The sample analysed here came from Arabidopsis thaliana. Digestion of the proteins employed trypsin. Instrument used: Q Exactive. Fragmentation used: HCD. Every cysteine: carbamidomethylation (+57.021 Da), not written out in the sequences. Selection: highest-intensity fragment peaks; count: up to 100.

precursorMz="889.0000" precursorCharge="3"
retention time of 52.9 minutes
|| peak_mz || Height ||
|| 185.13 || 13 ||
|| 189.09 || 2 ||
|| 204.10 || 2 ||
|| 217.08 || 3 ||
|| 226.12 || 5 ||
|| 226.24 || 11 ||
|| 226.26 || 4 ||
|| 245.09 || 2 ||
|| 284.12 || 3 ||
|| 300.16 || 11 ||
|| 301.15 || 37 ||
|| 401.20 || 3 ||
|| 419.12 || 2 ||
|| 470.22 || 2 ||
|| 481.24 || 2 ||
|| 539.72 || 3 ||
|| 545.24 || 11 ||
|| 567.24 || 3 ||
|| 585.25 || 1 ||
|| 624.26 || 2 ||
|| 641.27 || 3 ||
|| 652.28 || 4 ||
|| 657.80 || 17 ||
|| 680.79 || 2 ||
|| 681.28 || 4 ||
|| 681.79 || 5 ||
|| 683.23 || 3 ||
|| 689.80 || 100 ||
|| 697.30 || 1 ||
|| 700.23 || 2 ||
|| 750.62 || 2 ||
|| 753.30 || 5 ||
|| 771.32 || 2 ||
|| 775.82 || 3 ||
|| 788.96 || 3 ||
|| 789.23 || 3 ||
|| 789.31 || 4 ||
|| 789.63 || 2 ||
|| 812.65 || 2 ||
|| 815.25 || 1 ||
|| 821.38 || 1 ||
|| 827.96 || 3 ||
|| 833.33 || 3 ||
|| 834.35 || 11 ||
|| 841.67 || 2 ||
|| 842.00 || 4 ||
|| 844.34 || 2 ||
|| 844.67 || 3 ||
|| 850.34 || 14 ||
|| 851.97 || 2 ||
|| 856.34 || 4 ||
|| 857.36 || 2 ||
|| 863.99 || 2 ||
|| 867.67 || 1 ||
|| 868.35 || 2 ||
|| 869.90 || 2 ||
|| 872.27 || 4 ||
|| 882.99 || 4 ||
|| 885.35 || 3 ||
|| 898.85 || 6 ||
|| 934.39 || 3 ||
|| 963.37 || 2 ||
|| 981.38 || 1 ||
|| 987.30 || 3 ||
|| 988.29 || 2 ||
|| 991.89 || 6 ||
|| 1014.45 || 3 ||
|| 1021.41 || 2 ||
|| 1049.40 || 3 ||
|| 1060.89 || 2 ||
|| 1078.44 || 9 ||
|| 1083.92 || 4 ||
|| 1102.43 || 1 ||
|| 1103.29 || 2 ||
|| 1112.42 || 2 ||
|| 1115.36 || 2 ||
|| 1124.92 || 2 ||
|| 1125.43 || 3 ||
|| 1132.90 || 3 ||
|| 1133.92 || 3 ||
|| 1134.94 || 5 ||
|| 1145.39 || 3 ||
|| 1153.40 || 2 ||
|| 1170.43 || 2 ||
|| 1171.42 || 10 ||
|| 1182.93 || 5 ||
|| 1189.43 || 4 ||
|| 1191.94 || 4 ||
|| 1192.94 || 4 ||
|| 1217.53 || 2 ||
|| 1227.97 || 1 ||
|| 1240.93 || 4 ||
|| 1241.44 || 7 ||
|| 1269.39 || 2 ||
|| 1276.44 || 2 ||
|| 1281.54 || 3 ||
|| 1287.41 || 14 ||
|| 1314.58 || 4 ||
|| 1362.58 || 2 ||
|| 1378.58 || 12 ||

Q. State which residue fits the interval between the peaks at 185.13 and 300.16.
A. The spacing of 115.03 matches aspartate (D), whose residue mass is 115.03.

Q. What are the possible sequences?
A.
1. LADTS(ph)DGEMDGDPPYSHDHPM(ox)PQG: 0.98

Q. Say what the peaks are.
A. 204.10 is y(2), 301.15 is y(3), 545.24 is y(5), 934.39 is y(8), 1021.41 is y(9), 1281.54 is y(11), 641.27 is y(11)^2, 1378.58 is y(12), 689.80 is y(12)^2, 775.82 is y(14)^2, 833.33 is y(15)^2, 898.85 is y(16)^2, 963.37 is y(17)^2, 991.89 is y(18)^2, 1049.40 is y(19)^2, 1132.90 is y(20)^2, 1240.93 is y(22)^2, 185.13 is b(2), 300.16 is b(3), 401.20 is b(4), 683.23 is b(6), 1115.36 is b(10), 1287.41 is b(12), 1060.89 is b(19)^2, 1182.93 is b(21)^2, 284.12 is y(3)-17, 481.24 is y(5)-64, 1217.53 is y(11)-64, 657.80 is y(12)-64^2, 680.79 is y(12)-18^2, 681.28 is y(12)-17^2, 1083.92 is y(20)-98^2, 1191.94 is y(22)-98^2, 470.22 is b(5)-98, 585.25 is b(6)-98, 771.32 is b(8)-98, 1189.43 is b(12)-98, 1269.39 is b(12)-18, 856.34 is parent-98^3, 867.67 is parent-64^3, 882.99 is parent-18^3, 189.09 is DT-28 internal, 217.08 is DT internal, 226.12 is PQ internal, 245.09 is PM(ox) internal, 419.12 is MDGD internal, 697.30 is PPYSHD internal, 681.79 is y(12)-17^2 iso1, 1241.44 is y(22)^2 iso1

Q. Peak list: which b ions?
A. b2, b3, b4, b6, b10, b12, b19 and b21.

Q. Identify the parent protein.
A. Protein EMSY-LIKE 1 (EML1, Q9C7C4), residues 304 to 327.

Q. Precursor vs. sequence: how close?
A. Compared with the calculated m/z (889.0000), the error amounts to 0.0 ppm.